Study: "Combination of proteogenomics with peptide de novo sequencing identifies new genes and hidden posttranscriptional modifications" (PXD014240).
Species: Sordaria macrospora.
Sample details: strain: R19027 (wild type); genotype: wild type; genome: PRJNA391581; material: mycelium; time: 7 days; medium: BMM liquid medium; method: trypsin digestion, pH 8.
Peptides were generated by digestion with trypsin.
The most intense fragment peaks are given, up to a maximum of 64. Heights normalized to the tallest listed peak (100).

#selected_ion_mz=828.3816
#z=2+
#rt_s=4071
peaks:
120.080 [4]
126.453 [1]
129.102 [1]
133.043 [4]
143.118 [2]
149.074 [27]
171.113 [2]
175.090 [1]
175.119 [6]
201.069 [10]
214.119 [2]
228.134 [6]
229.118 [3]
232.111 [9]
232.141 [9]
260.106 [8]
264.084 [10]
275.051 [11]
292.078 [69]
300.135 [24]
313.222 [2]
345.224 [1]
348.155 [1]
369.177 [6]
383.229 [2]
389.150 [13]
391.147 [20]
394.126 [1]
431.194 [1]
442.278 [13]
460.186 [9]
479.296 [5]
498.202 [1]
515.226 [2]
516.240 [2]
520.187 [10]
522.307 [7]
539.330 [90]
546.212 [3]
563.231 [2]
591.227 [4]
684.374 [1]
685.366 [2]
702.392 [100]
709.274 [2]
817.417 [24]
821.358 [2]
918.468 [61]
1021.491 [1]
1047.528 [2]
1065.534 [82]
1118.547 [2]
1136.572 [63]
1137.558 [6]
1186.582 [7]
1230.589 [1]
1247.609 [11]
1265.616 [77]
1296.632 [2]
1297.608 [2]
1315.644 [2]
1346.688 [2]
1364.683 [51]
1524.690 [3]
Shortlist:
  MC(cam)VEAFTDYPPLGR (confidence 99%)
Theoretical neutral mass: 1654.7483 Da
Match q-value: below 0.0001
From protein: Elongation factor 1-alpha (TEF, Q09069)
Protein positions: 409-422
Species: Sordaria macrospora
Observed mass: 1654.749 Da
Order not fixed by the main ion series: M1-C2
Fragment annotation: 702.39 -> y6 | 539.33 -> y5 | 1065.53 -> y9 | 1265.62 -> y11 | 292.08 -> b2 | 1136.57 -> y10 | 918.47 -> y8 | 1364.68 -> y12 | 817.42 -> y7 | 391.15 -> b3 | 389.15 -> int. C(cam)VE | 442.28 -> y4 | 1247.61 -> y11-18 | 264.08 -> a2 | 520.19 -> b4 | 232.14 -> y2 | 460.19 -> int. C(cam)VEA | 232.11 -> int. C(cam)V-28 | 260.11 -> int. C(cam)V | 522.31 -> y5-17 | 175.12 -> y1 | 133.04 -> imm. C(cam) | 591.23 -> b5 | 120.08 -> imm. F | 229.12 -> int. VE | 143.12 -> int. LG-28 | 685.37 -> y6-17 | 171.11 -> int. LG | 563.23 -> a5 | 1047.53 -> y9-18 | 345.22 -> y3 | 348.16 -> int. EAF